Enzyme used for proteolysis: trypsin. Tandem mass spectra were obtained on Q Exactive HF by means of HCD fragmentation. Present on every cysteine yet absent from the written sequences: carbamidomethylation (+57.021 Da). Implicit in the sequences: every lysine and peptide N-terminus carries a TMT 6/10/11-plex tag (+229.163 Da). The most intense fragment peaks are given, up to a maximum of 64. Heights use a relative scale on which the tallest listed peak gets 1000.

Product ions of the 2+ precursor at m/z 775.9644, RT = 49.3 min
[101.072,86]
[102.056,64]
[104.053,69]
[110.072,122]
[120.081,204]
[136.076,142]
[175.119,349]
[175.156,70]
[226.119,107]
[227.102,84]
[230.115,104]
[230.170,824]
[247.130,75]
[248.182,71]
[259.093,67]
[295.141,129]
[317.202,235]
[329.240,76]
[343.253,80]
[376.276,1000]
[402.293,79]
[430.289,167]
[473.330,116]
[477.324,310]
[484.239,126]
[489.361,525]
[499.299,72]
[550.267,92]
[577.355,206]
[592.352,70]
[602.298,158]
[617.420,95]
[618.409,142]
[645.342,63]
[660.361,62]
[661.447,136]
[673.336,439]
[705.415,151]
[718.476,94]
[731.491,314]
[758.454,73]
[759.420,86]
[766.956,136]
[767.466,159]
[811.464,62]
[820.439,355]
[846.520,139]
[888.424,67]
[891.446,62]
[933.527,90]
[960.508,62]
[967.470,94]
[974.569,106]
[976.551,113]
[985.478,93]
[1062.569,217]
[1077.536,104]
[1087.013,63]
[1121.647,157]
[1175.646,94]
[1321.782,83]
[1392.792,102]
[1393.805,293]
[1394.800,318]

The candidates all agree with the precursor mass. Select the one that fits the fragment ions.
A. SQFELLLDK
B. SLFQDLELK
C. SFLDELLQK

Answer B: SLFQDLELK. The b and y ion matches total 3 for A, 15 for B and 6 for C.

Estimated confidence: very high
What each peak is:
- immonium Q, 101.072
- immonium E, 102.056
- immonium F, 120.081
- intact tag, 230.170
- b(1), 317.202
- y(1), 376.276
- a(2), 402.293
- b(2), 430.289
- y(2), 489.361
- b(3), 577.355
- y(3), 618.409
- b(4), 705.415
- y(4), 731.491
- parent-H2O^2, 766.956
- b(5), 820.439
- y(5), 846.520
- b(6), 933.527
- y(6), 974.569
- b(7), 1062.569
- y(7), 1121.647
- b(8), 1175.646